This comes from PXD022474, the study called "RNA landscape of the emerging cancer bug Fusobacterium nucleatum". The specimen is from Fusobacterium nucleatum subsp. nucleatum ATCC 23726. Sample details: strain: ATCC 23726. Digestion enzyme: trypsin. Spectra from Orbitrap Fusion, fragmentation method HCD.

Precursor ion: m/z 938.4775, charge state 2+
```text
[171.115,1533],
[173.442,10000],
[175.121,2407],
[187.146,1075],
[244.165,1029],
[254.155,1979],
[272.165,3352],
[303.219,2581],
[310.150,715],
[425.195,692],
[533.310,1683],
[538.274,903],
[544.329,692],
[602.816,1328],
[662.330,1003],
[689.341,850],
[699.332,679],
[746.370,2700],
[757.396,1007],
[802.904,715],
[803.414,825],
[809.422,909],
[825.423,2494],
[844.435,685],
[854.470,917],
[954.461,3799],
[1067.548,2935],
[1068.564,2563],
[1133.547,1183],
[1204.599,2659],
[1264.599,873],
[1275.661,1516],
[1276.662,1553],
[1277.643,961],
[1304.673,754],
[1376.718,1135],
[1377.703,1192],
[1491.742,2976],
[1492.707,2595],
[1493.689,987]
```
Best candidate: GITIN[+0.9840]TAHIEYETEKR
Confidence in the match: 70%
Neutral mass: 1874.940 Da
Assigned peaks:
```text
[171.115,1533] "b2",
[173.442,10000] "unassigned",
[175.121,2407] "y1",
[187.146,1075] "unassigned",
[244.165,1029] "a3",
[254.155,1979] "b3-H2O",
[272.165,3352] "b3",
[303.219,2581] "y2",
[310.150,715] "unassigned",
[425.195,692] "unassigned",
[533.310,1683] "y4",
[538.274,903] "unassigned",
[544.329,692] "unassigned",
[602.816,1328] "y9++",
[662.330,1003] "unassigned",
[689.341,850] "unassigned",
[699.332,679] "unassigned",
[746.370,2700] "y12++",
[757.396,1007] "unassigned",
[802.904,715] "y13++",
[803.414,825] "unassigned",
[809.422,909] "b8",
[825.423,2494] "y6",
[844.435,685] "y14-H2O++",
[854.470,917] "unassigned",
[954.461,3799] "y7",
[1067.548,2935] "y8",
[1068.564,2563] "unassigned",
[1133.547,1183] "unassigned",
[1204.599,2659] "y9",
[1264.599,873] "unassigned",
[1275.661,1516] "y10",
[1276.662,1553] "y10 13C",
[1277.643,961] "unassigned",
[1304.673,754] "unassigned",
[1376.718,1135] "y11",
[1377.703,1192] "unassigned",
[1491.742,2976] "y12",
[1492.707,2595] "unassigned",
[1493.689,987] "unassigned"
```